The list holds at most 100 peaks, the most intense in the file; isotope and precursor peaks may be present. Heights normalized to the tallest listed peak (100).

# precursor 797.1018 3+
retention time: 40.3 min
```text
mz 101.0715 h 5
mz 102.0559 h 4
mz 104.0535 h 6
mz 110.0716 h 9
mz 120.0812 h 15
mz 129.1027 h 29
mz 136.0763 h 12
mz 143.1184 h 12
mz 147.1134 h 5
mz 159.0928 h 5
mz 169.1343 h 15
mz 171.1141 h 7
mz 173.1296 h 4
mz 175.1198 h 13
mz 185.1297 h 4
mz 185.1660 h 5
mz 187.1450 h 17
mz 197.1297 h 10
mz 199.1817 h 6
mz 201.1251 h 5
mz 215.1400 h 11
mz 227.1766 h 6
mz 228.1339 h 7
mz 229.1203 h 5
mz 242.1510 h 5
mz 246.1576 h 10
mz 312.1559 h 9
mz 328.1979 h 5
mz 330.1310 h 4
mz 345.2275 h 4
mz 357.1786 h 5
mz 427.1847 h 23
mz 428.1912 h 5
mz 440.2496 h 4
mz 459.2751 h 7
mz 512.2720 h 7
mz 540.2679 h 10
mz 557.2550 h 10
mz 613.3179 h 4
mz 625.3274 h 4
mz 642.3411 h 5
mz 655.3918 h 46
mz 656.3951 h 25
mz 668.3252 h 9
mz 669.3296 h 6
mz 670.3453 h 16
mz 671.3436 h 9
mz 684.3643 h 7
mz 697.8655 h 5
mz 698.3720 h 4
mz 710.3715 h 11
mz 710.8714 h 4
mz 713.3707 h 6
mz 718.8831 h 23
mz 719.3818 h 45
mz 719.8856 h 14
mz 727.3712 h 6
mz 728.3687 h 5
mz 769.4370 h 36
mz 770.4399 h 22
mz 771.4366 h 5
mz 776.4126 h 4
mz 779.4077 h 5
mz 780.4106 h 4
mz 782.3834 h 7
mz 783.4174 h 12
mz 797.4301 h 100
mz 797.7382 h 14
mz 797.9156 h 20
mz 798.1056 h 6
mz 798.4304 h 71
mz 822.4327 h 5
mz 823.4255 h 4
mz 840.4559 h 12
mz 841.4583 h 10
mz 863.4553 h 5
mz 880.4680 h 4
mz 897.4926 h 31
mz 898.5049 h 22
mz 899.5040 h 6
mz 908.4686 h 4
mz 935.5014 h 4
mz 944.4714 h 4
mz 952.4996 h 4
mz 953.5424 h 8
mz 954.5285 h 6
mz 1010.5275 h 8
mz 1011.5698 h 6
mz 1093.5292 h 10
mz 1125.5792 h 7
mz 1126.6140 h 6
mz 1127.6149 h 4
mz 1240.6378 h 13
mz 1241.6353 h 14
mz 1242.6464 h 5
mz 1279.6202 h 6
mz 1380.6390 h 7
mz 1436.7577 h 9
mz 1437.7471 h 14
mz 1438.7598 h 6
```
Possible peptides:
- GAVEEALIGIPVDDIQNPVNVAR, probability 0.99
Calculated mass: 2388.2649 Da
Precursor error: +7.8 ppm
Cleavages seen: 15 of 22
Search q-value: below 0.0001
Source protein: Periplasmic [NiFe] hydrogenase large subunit (hysA, Q72AS3)
Residues: 459-481
Residues whose order the peaks leave open: G1-V3, E5-A6, P11-V12, D13-I15, P18-V19
Assignments: y1 (175.1198) | y2 (246.1576) | y3 (345.2275) | y4 (459.2751) | y6 (655.3918) | y6²⁺ (328.1979) | y7 (769.4370) | y8 (897.4926) | y11 (1240.6378) | y13 (1436.7577) | y13²⁺ (718.8831) | b3 (228.1339) | b4 (357.1786) | b6 (557.2550) | b7 (670.3453) | b8 (783.4174) | b9 (840.4559) | b10 (953.5424) | y8-NH3 (880.4680) | y13-NH3²⁺ (710.3715) | b9-H2O (822.4327) | a2 (101.0715) | int(PVD) (312.1559) | int(EEA) (330.1310) | int(PVDD) (427.1847) | int(PVDDI) (540.2679) | int(PVDDIQ) (668.3252) | E immonium (102.0559) | int(PVDD) 13C (428.1912) | y6 13C (656.3951) | int(PVDDIQ) 13C (669.3296) | b7 13C (671.3436) | y13-NH3²⁺ 13C (710.8714) | y7 13C (770.4399) | y7 13C2 (771.4366) | b9 13C (841.4583) | y11 13C (1241.6353) | y11 13C2 (1242.6464)

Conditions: The study covers Nitratidesulfovibrio vulgaris str. Hildenborough and Methanococcus maripaludis S2. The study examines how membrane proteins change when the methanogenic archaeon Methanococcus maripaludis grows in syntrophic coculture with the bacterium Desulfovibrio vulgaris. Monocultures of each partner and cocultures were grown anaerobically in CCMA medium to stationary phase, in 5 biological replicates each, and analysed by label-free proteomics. Recorded for this sample: material: whole cells; medium: CCMA medium, anaerobic, 37 °C; time: stationary phase. The proteins were cleaved with trypsin. Setup: Orbitrap Exploris 480, HCD.